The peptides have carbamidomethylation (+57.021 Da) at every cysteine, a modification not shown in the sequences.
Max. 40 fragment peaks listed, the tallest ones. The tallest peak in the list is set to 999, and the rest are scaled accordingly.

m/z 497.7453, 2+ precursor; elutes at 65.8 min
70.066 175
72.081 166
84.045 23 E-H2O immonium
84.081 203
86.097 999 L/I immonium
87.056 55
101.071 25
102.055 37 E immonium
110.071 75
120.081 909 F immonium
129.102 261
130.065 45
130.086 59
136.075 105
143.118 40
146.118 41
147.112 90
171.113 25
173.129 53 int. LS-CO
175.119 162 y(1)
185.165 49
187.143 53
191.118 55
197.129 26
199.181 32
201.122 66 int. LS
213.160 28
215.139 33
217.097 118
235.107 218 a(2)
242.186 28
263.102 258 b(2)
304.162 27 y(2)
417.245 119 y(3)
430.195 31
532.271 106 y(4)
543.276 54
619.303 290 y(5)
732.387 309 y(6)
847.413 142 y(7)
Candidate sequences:
1. FDLSDIER (prob. 0.99)
Monoisotopic mass: 993.4767 Da
Bond coverage: 7 of 7
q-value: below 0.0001
From protein: Tyrosinase copper-binding domain-containing protein (A0A7M6UVA7)
Location: 302-309
Organism: Nasonia vitripennis
Residues whose order the peaks leave open: none

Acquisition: The sample was prepared from Nasonia vitripennis. Proteins were proteolysed with trypsin. The data come from Q Exactive HF.